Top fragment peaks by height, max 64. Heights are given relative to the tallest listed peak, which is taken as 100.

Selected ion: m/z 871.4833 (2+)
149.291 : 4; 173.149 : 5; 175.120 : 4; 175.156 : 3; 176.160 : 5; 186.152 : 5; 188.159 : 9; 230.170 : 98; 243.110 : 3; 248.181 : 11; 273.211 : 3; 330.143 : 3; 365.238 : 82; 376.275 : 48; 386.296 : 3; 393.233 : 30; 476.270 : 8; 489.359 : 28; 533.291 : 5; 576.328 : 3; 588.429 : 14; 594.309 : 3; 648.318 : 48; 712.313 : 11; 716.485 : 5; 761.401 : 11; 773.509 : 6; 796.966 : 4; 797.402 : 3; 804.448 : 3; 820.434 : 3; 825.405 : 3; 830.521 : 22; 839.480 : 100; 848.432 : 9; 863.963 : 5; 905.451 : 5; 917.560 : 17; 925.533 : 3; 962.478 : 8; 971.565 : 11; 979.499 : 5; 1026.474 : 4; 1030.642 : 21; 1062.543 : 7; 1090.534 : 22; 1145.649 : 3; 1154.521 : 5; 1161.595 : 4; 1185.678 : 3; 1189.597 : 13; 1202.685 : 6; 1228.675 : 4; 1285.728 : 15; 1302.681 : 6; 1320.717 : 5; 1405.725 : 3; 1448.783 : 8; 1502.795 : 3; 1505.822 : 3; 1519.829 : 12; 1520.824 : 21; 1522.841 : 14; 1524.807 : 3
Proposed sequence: (tmt)-YM(ox)GDLSGGQVLK(tmt)
P(correct): 99%
Also possible: none
PTMs: a TMT 6/10/11-plex tag on the N-terminus, oxidation on M2 and a TMT 6/10/11-plex tag on K12 | Precursor error: +2.0 ppm | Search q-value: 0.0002 | Stretches of unproven order: G3-D4
Peaks accounted for: 230.170 [tag ion], 243.110 [internal GGQ], 330.143 [internal SGGQ], 365.238 [a1], 376.275 [y1], 393.233 [b1], 476.270 [b2-64], 489.359 [y2], 533.291 [b3-64], 588.429 [y3], 648.318 [b4-64], 712.313 [b4], 716.485 [y4], 761.401 [b5-64], 773.509 [y5], 797.402 [a5], 825.405 [b5], 830.521 [y6], 839.480 [precursor-64^2], 848.432 [b6-64], 905.451 [b7-64], 917.560 [y7], 962.478 [b8-64], 1026.474 [b8], 1030.642 [y8], 1090.534 [b9-64], 1154.521 [b9], 1185.678 [y10-17], 1189.597 [b10-64], 1202.685 [y10], 1285.728 [y11-64], 1302.681 [b11-64]

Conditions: The study's record names Homo sapiens and Mus musculus. The protease here was trypsin. Fragmentation technique: HCD.